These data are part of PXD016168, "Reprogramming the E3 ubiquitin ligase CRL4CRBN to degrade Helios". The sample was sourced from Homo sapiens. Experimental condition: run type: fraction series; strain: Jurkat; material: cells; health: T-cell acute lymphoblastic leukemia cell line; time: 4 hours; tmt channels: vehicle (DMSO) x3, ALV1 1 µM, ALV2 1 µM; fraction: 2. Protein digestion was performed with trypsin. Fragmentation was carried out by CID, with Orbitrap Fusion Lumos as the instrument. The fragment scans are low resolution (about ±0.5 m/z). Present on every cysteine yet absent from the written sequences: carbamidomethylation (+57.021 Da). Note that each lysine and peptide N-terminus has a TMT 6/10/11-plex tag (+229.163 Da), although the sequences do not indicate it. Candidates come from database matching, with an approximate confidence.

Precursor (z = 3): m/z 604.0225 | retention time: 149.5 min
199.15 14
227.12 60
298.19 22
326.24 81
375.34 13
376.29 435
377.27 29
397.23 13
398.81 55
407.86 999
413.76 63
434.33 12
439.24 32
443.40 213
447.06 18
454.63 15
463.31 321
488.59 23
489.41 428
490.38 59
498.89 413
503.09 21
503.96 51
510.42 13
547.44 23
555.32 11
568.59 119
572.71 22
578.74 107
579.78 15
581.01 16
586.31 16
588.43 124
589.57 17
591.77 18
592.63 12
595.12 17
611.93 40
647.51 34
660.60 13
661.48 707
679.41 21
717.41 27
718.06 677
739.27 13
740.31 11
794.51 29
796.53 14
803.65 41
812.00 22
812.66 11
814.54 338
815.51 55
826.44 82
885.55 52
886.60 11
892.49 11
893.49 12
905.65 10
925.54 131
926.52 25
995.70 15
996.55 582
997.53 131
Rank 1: YTANFVAPEVLK 0.99
Elemental formula: C80[13C]8H138N16[15N]2O22
Monoisotopic mass: 1809.0442 Da
Error: +0.8 ppm
Matched intensity: 84%
Bond coverage: 8 of 11
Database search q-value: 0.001
Neutral mass: 1809.046 Da
Explained peaks:
376.29: y1
489.41: y2
588.43: y3
717.41: y4
814.54: y5
407.86: y5(2+)
885.55: y6
443.40: y6(2+)
679.41: b4
826.44: b5
925.54: b6
463.31: b6(2+)
996.55: b7
498.89: b7(2+)
611.93: b9(2+)
661.48: b10(2+)
718.06: b11(2+)
377.27: y1 isotope
490.38: y2 isotope
589.57: y3 isotope
815.51: y5 isotope
886.60: y6 isotope
926.52: b6 isotope
997.53: b7 isotope